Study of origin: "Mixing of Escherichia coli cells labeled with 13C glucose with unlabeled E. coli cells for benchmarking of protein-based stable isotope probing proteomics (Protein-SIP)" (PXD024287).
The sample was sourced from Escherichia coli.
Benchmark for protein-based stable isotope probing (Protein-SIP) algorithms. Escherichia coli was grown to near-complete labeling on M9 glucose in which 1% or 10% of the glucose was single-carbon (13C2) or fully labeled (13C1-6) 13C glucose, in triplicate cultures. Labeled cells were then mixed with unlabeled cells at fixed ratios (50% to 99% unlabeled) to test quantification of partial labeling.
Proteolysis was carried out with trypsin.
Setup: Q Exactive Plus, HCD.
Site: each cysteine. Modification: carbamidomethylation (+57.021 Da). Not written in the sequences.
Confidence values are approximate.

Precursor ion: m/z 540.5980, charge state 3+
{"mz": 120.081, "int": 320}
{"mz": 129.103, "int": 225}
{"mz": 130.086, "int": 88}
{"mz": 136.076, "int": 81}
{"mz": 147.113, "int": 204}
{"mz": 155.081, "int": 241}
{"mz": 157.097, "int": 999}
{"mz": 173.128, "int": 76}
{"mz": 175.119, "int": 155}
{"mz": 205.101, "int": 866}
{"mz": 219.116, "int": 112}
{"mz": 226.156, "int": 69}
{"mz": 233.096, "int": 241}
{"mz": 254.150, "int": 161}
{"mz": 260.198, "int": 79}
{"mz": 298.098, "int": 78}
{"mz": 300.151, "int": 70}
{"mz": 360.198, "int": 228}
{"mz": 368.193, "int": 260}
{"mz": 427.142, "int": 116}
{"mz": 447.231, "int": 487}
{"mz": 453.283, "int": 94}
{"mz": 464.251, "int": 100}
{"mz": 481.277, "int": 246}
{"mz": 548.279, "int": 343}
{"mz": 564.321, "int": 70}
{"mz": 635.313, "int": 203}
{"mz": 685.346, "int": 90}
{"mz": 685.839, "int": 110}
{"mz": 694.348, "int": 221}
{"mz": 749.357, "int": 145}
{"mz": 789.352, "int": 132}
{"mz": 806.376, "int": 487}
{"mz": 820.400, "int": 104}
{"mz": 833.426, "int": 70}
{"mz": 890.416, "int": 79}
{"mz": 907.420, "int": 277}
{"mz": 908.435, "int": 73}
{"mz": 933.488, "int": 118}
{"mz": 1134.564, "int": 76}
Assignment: TMPGVNLTGNSTSGQR, confident
Modifications: none
Chemical formula: C64H110N22O25S
Mass error: -0.7 ppm
Measured neutral mass: 1618.772 Da
Ions assigned: {"175.119": "y(1)", "360.198": "y(3)", "447.231": "y(4)", "548.279": "y(5)", "635.313": "y(6)", "749.357": "y(7)", "806.376": "y(8)", "907.420": "y(9)", "1134.564": "y(11)", "694.348": "y(14)^2", "233.096": "b(2)", "789.352": "y(8)-NH3", "685.346": "y(14)-H2O^2", "685.839": "y(14)-NH3^2", "205.101": "a(2)", "129.103": "internal-GV-CO", "155.081": "internal-PG", "157.097": "internal-GV", "254.150": "internal-PGV", "368.193": "internal-PGVN", "481.277": "internal-PGVNL"}